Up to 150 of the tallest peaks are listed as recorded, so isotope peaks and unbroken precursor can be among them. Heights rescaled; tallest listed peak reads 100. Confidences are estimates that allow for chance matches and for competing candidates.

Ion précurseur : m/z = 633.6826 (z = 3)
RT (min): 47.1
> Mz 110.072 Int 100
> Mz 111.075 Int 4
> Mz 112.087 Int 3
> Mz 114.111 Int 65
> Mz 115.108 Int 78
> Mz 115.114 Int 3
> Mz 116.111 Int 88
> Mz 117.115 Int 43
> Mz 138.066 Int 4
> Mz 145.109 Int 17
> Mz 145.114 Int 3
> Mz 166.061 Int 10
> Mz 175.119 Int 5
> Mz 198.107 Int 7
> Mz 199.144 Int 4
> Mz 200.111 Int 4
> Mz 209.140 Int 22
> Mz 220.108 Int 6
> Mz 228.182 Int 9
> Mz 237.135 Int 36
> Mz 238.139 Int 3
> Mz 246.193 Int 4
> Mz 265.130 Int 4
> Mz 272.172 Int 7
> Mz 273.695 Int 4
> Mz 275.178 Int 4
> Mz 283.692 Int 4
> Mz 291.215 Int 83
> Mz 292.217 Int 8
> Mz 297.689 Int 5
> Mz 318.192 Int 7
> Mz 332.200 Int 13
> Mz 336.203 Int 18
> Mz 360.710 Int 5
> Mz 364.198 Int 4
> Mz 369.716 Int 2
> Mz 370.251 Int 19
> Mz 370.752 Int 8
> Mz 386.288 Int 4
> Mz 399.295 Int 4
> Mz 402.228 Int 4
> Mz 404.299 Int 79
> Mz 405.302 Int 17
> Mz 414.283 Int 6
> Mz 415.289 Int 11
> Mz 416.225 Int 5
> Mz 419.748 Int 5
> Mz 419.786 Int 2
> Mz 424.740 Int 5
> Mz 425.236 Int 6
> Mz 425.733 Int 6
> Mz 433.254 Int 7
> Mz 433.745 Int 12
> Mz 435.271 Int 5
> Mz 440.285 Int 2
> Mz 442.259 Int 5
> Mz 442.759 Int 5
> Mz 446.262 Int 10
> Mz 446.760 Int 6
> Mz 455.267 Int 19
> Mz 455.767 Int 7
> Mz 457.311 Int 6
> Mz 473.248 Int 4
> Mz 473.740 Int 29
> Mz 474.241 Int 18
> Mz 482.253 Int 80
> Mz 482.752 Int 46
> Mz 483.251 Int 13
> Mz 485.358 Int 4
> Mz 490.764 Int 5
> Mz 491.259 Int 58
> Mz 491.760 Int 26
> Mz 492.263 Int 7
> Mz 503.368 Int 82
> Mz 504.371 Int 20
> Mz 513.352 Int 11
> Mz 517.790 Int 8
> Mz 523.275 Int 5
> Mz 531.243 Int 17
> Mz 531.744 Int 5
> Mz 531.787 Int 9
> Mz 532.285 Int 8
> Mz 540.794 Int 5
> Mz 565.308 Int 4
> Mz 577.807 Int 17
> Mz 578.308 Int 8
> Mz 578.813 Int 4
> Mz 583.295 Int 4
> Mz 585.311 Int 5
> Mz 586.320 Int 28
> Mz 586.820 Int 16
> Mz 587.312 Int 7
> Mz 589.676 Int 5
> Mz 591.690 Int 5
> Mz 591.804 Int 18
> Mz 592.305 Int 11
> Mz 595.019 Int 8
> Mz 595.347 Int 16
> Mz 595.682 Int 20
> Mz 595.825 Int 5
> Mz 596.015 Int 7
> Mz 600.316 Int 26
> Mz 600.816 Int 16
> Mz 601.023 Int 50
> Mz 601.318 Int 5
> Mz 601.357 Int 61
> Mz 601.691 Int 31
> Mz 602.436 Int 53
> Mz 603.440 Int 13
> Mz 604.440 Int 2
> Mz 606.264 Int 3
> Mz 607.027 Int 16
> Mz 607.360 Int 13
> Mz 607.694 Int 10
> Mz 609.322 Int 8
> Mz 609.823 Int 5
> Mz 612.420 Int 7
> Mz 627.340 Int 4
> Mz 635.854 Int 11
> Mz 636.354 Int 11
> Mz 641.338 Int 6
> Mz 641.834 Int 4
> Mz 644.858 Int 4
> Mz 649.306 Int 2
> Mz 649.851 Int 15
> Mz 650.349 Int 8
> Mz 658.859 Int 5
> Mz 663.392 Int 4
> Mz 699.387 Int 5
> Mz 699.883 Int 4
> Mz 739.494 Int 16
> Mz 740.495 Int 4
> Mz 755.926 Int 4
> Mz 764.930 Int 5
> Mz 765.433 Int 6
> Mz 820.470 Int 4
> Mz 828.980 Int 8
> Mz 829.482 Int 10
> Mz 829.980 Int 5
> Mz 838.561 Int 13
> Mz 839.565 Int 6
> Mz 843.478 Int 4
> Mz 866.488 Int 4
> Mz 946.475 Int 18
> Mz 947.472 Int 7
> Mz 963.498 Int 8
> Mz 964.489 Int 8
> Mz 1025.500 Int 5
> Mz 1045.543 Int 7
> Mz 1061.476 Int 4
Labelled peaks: 110.072 (imm H), 111.075 (imm H 13C), 112.087 (imm R-17), 114.111 (tag reporter), 115.108 (tag reporter), 115.114 (tag reporter), 116.111 (tag reporter), 117.115 (tag reporter), 145.109 (intact tag), 199.144 (int. VV), 209.140 (int. VH-28), 237.135 (int. VH), 238.139 (int. VH 13C), 291.215 (y1), 292.217 (y1 13C), 297.689 (b3^2+), 332.200 (b4-98^2+), 336.203 (int. VHV), 360.710 (b5-98^2+), 370.251 (y5^2+), 370.752 (y5^2+ 13C), 386.288 (y2-18), 404.299 (y2), 405.302 (y2 13C), 419.786 (y6^2+), 424.740 (b6-98^2+), 435.271 (int. VHVV), 440.285 (b2-17), 457.311 (b2), 482.253 (b7-98^2+), 482.752 (b7-98^2+ 13C), 483.251 (b7-98^2+ 13C2), 485.358 (y3-18), 503.368 (y3), 504.371 (y3 13C), 531.243 (b7^2+), 531.744 (b7^2+ 13C), 531.787 (b8-98^2+), 532.285 (b8-98^2+ 13C), 600.316 (b9-98^2+), 600.816 (b9-98^2+ 13C), 601.023 (p-98^3+), 601.318 (b9-98^2+ 13C2), 601.357 (p-98^3+ 13C), 601.691 (p-98^3+ 13C2), 602.436 (y4), 603.440 (y4 13C), 604.440 (y4 13C2), 649.306 (b9^2+), 649.851 (b10-98^2+), 650.349 (b10-98^2+ 13C), 663.392 (b4-98), 699.387 (b11-98^2+), 699.883 (b11-98^2+ 13C), 739.494 (y5), 740.495 (y5 13C), 755.926 (b12-98^2+), 838.561 (y6), 839.565 (y6 13C), 963.498 (b7-98), 1061.476 (b7)
What it could be:
1. [iTRAQ4plex]-RRHS[Phospho]GQDVHVVLK[iTRAQ4plex] 99%
Modifications: an iTRAQ 4-plex tag on the N-terminus, phosphorylation on S4 and an iTRAQ 4-plex tag on K13; Error: +0.9 ppm; Share of listed intensity explained: 64%; Bonds covered: 8 of 12; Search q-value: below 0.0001; Taxon: Mus musculus; Observed mass: 1898.026 Da; Order not fixed by the main ion series: R1-R2, S4-D7

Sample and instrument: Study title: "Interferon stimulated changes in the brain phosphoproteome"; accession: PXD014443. Taxon: Mus musculus. Conditions of this sample: material: primary astrocytes; extract: singly phosphorylated peptides; fraction: 2. Enzyme: trypsin. Tandem mass spectra were obtained on Q Exactive.